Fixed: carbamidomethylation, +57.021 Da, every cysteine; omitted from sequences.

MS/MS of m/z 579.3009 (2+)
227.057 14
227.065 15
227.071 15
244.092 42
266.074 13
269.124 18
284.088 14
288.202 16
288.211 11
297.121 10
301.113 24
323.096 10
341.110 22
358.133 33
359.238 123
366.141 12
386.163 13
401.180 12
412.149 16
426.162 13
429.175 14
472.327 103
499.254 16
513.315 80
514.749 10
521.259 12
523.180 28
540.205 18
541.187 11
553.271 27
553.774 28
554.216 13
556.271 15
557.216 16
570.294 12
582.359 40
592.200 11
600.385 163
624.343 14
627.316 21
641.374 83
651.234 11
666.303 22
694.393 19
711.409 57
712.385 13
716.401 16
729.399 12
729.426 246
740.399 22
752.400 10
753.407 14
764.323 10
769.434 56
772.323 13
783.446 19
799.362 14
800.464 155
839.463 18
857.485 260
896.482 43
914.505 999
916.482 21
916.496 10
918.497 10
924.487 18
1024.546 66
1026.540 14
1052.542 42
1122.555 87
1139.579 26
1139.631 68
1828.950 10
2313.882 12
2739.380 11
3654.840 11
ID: DQGGAEQLALR
Certainty: very high
Chemical formula: C47H80N16O18; Theoretical neutral mass: 1156.5836 Da; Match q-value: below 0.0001; Precursor neutral mass: 1156.587 Da; Residues the ladder does not order: D1-Q2, L10-R11
What each peak is: [(288.202, "y2+"), (359.238, "y3+"), (472.327, "y4+"), (600.385, "y5+"), (729.426, "y6+"), (800.464, "y7+"), (857.485, "y8+"), (914.505, "y9+"), (244.092, "b2+"), (301.113, "b3+"), (358.133, "b4+"), (429.175, "b5+"), (799.362, "b8+"), (711.409, "y6-H2O+"), (783.446, "y7-NH3+"), (839.463, "y8-H2O+"), (896.482, "y9-H2O+"), (1024.546, "y10-H2O+"), (227.065, "b2-NH3+"), (284.088, "b3-NH3+"), (341.110, "b4-NH3+"), (412.149, "b5-NH3+"), (540.205, "b6-H2O+"), (541.187, "b6-NH3+"), (401.180, "a5+"), (570.294, "parent-H2O++")]

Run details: The sample under study is from Adineta vaga. The sample: material: whole animal soluble protein extract. Digestion: trypsin. What were the spectra measured on? timsTOF Pro.